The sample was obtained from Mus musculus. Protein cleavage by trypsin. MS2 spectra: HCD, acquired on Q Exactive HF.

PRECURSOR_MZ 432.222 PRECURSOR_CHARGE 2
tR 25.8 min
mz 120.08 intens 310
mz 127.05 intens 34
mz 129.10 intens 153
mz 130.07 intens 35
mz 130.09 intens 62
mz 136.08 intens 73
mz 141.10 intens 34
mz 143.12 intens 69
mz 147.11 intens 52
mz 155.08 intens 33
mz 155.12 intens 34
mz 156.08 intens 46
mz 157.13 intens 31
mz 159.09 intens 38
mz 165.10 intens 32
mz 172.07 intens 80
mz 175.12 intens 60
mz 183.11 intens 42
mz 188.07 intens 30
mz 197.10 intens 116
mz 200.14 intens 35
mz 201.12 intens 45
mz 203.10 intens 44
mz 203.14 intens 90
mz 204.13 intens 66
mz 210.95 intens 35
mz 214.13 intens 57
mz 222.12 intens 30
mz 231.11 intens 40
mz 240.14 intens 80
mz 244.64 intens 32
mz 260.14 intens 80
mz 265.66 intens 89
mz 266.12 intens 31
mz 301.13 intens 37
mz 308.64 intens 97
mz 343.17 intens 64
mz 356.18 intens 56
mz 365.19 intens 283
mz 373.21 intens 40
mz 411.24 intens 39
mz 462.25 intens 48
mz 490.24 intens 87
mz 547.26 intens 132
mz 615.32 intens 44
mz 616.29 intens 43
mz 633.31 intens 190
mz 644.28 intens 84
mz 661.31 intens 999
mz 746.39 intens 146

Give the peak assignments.
120.08 is imm F | 172.07 is GN internal | 197.10 is b(2)-NH3 | 203.14 is y(2) | 214.13 is b(2) | 343.17 is b(3) | 462.25 is a(4) | 490.24 is b(4) | 547.26 is b(5) | 633.31 is a(6) | 644.28 is b(6)-NH3 | 661.31 is b(6)

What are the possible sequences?
GREFGNLA
Probability correct: 95%

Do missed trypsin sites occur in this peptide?
1: after R2.

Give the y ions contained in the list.
y2.

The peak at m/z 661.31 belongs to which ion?
The ion at m/z 661.31 is b(6), corresponding to the first 6 residues (GREFGN), charge 1+.

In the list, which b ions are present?
b2, b3, b4, b5 and b6.